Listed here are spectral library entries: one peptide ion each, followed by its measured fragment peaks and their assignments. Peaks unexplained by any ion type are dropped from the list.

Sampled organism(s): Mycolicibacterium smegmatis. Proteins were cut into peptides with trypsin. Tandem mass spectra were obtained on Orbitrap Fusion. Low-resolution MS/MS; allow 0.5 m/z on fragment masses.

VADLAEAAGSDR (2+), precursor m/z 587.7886
143.1 : 3674 <a2>
171.1 : 3728 <b2>
175.1 : 4443 <y1>
272.1 : 2304 <y2-H2O>
286.2 : 8495 <b3>
371.2 : 2474 <a4>
399.2 : 737 <b4>
434.3 : 2220 <y4>
470.5 : 712 <b5>
488.2 : 842 <y5-NH3>
505.2 : 3486 <y5>
571.3 : 605 <a6>
576.3 : 5483 <y6>
577.3 : 740 <y6 13C>
581.2 : 733 <b6-H2O>
652.3 : 1908 <b7-H2O>
687.3 : 1092 <y7-H2O>
705.4 : 7699 <y7>
706.4 : 1391 <y7 13C>
776.4 : 9999 <y8>
777.3 : 2193 <y8 13C>
889.5 : 2131 <y9>
890.5 : 720 <y9 13C>
1004.5 : 3899 <y10>
1005.5 : 1946 <y10 13C>
1075.6 : 1457 <y11>
Reliability: 99%

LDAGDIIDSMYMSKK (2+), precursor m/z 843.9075
136.1 : 4763 <imm Y>
147.1 : 5947 <y1>
201.0 : 3720 <a2>
229.1 : 8119 <b2>
300.2 : 3847 <b3>
357.2 : 3952 <b4>
362.2 : 5620 <y3>
454.2 : 3723 <b5-H2O>
472.3 : 6777 <b5>
493.3 : 2915 <y4>
585.2 : 3598 <b6>
874.5 : 5029 <y7>
989.5 : 7563 <y8>
1102.5 : 9999 <y9>
1103.5 : 3005 <y9 13C>
1215.6 : 5219 <y10>
Reliability: 99%

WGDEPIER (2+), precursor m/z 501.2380
175.0 : 3193 <y1>
304.2 : 951 <y2>
497.2 : 1154 <y4-NH3>
514.3 : 9999 <y4>
515.4 : 970 <y4 13C>
643.3 : 4299 <y5>
644.2 : 985 <y5 13C>
758.3 : 1946 <y6>
759.5 : 807 <y6 13C>
815.4 : 5385 <y7>
816.4 : 1554 <y7 13C>
Reliability: 99%